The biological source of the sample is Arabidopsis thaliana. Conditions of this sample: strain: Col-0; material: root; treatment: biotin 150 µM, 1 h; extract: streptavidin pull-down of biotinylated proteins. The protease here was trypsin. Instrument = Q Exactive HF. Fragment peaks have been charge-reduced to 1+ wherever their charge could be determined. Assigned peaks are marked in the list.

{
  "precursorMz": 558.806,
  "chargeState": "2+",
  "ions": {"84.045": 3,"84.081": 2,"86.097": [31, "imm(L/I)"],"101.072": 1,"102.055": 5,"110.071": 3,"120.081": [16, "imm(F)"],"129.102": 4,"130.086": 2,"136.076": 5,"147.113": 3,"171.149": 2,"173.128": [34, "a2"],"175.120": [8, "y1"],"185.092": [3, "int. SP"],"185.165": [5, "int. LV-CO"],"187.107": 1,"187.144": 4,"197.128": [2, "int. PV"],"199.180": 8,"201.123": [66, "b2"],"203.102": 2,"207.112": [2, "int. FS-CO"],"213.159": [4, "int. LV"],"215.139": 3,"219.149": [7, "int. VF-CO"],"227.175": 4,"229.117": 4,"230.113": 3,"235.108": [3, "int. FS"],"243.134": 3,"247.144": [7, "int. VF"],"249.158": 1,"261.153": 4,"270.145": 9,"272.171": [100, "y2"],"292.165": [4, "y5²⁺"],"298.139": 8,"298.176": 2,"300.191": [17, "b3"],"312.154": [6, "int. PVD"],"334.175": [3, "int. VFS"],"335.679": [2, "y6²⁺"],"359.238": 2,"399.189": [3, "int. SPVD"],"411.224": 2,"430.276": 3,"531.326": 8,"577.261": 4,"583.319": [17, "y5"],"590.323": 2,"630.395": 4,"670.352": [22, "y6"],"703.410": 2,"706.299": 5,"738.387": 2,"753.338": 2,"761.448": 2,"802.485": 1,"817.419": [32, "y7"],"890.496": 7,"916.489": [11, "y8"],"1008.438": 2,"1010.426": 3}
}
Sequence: SLVFSPVDPR
Estimated probability: 0.99
Modifications: none | Molecular formula: C51H81N13O15 | Theoretical neutral mass: 1115.5975 Da | Matched intensity: 75% | Cleavages seen: 6 of 9